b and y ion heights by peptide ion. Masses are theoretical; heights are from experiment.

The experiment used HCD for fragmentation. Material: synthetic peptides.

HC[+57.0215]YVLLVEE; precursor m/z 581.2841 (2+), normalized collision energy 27
148.060 32 y1
277.103 27 y2
298.097 6 b2
337.160 5 b5++
376.171 10 y3
393.702 14 b6++
443.236 5 b7++
461.160 4 b3
489.255 2 y4
560.229 15 b4
602.340 1 y5
673.313 48 b5
786.397 100 b6
885.465 85 b7
1014.508 26 b8

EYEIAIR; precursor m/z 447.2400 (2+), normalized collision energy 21
175.119 18 y1
236.666 2 y4++
288.203 21 y2
293.113 7 b2
301.187 3 y5++
359.240 100 y3
382.719 2 y6++
422.156 3 b3
472.324 41 y4
535.240 1 b4
601.367 33 y5
606.277 1 b5
764.430 1 y6

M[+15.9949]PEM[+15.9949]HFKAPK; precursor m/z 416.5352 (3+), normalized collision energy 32
147.113 35 y1
222.152 2 y4++
244.166 100 y2
245.095 4 b2
295.687 22 y5++
315.203 48 y3
329.620 1 b5++
364.216 10 y6++
374.138 9 b3
437.734 21 y7++
443.298 29 y4
502.255 16 y8++
550.781 49 y9++
590.366 28 y5
727.425 13 y6
874.460 4 y7
1003.503 4 y8

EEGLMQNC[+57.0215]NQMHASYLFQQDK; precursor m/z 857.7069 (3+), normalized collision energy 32
147.113 35 y1
259.092 53 b2
262.140 67 y2
316.114 87 b3
390.198 57 y3
429.198 32 b4
518.257 47 y4
618.804 13 y10++
665.325 100 y5
684.324 9 y11++
748.354 7 y12++
778.409 59 y6
805.375 19 y13++
885.390 41 y14++
941.473 39 y7
942.412 76 y15++
1006.441 30 y16++
1028.505 94 y8
1071.961 66 y17++
1099.542 95 y9
1128.503 10 y18++
1157.014 10 y19++
1221.535 8 y20++
1236.601 92 y10
1367.641 32 y11
1495.700 14 y12

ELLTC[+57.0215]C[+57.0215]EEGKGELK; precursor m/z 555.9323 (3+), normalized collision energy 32
147.113 13 y1
243.134 18 b2
260.197 23 y2
287.682 1 y5++
316.192 4 y6++
356.218 1 b3
380.714 1 y7++
389.239 1 y3
445.235 1 y8++
446.261 11 y4
457.266 1 b4
525.250 22 y9++
574.356 2 y5
605.266 80 y10++
610.768 1 b10++
631.377 14 y6
639.279 1 b11++
655.789 100 y11++
712.331 38 y12++
760.420 10 y7
768.873 2 y13++
889.463 13 y8
1035.412 1 b8
1049.493 21 y9
1209.524 5 y10
1277.550 1 b11
1310.572 1 y11

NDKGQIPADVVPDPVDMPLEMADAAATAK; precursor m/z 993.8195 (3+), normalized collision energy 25
147.113 6 y1
390.235 6 y4
470.230 25 b9++
519.764 21 b10++
532.309 11 y6
543.252 8 b5
569.299 11 b11++
594.800 44 y12++
647.336 8 y7
656.336 77 b6
660.320 9 y13++
718.373 13 y8
723.865 9 b14++
773.399 6 b15++
815.894 32 y16++
824.426 7 b8
830.912 7 b16++
849.413 16 y9
896.433 10 b17++
921.934 85 y18++
939.453 25 b9
971.468 18 y19++
978.456 18 y10
1038.521 36 b10
1091.540 7 y11
1137.590 100 b11
1162.561 11 y23++
1188.593 81 y12
1319.633 18 y13
1434.660 17 y14
1842.861 15 y18

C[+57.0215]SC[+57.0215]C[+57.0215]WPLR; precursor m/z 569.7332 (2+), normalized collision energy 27
175.119 16 y1
248.070 21 b2
288.203 6 y2
366.187 1 y5++
385.256 100 y3
408.101 18 b3
446.202 13 y6++
489.718 4 y7++
568.131 9 b4
571.335 39 y4
731.366 44 y5
754.211 5 b5
851.263 1 b6
891.396 61 y6
964.347 2 b7
978.428 23 y7

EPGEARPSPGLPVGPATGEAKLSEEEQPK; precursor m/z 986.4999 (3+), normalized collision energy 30
147.113 11 y1
227.103 3 b2
244.166 100 y2
284.124 2 b3
372.224 6 y3
501.267 10 y4
544.285 6 y9++
546.278 7 b11++
579.804 4 y10++
594.804 6 b12++
630.309 9 y5
640.305 9 b6
644.325 4 y11++
644.338 4 b13++
672.836 8 y12++
672.849 8 b14++
721.375 2 b15++
723.360 9 y13++
756.894 2 b16++
759.352 8 y6
807.404 28 y15++
807.418 28 b17++
824.390 7 b8
835.915 26 y16++
835.928 26 b18++
846.384 35 y7
885.449 4 y17++
900.450 2 b19++
933.976 23 y18++
935.968 2 b20++
959.468 32 y8
978.464 9 b10
1056.558 5 b22++
1067.555 3 y21++
1087.563 16 y9
1091.548 66 b11
1158.600 18 y10
1159.597 17 y23++
1287.643 32 y11
1287.669 32 b13
1293.638 6 b26++
1344.664 41 y12
1344.691 41 b14
1445.712 9 y13
1512.781 5 b16
1516.749 4 y14
1613.802 9 y15
1670.823 11 y16
1670.850 11 b18
1799.892 2 b19
1866.944 2 y18

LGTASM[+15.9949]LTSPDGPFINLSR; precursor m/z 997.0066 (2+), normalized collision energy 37
171.113 4 b2
175.119 12 y1
262.151 9 y2
272.160 8 b3
343.198 2 b4
375.235 6 y3
430.230 2 b5
489.278 17 y4
558.296 2 y10++
577.265 3 b6
602.362 5 y5
690.349 1 b7
749.430 1 y6
846.483 7 y7
903.505 100 y8
1018.532 5 y9
1115.584 40 y10
1202.616 23 y11
1303.664 25 y12
1416.748 10 y13
1650.816 1 y15

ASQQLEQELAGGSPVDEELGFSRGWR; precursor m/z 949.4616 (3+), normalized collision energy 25
175.119 21 y1
287.135 13 b3
415.194 25 b4
528.278 18 b5
657.320 29 b6
774.384 29 y13++
785.379 13 b7
846.410 38 y15++
874.921 100 y16++
910.440 85 y17++
914.421 27 b8
966.982 53 y18++
1027.505 26 b9
1031.503 54 y19++
1095.532 51 y20++
1160.054 83 y21++
1216.596 51 y22++
1280.625 21 y23++

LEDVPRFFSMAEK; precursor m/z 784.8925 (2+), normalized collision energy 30
147.113 72 y1
243.134 39 b2
276.155 38 y2
347.193 32 y3
358.161 64 b3
429.229 18 b7++
457.229 8 b4
478.233 11 y4
546.280 8 b9++
556.781 27 y9++
565.265 15 y5
606.316 100 y10++
611.800 5 b10++
647.318 4 b11++
663.829 45 y11++
710.383 4 b6
712.333 4 y6
728.350 19 y12++
857.452 3 b7
1004.520 13 b8
1091.552 26 b9
1112.556 54 y9
1211.624 8 y10
1222.593 36 b10
1293.630 55 b11
1326.651 17 y11
1422.672 59 b12

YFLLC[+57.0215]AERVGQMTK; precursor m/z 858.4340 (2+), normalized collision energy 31
147.113 15 y1
248.160 26 y2
311.139 100 b2
379.201 20 y3
424.223 58 b3
507.260 2 y4
537.307 4 b4
564.281 18 y5
590.284 9 y10++
646.826 27 y11++
663.349 9 y6
669.337 6 b11++
703.368 57 y12++
734.857 1 b12++
768.375 4 b6
776.902 26 y13++
785.381 4 b13++
819.451 16 y7
897.417 1 b7
948.493 12 y8
1019.530 30 y9
1053.519 13 b8
1152.587 11 b9
1179.561 75 y10
1209.609 10 b10
1292.645 42 y11
1337.667 17 b11
1405.729 24 y12
1468.708 13 b12
1569.755 7 b13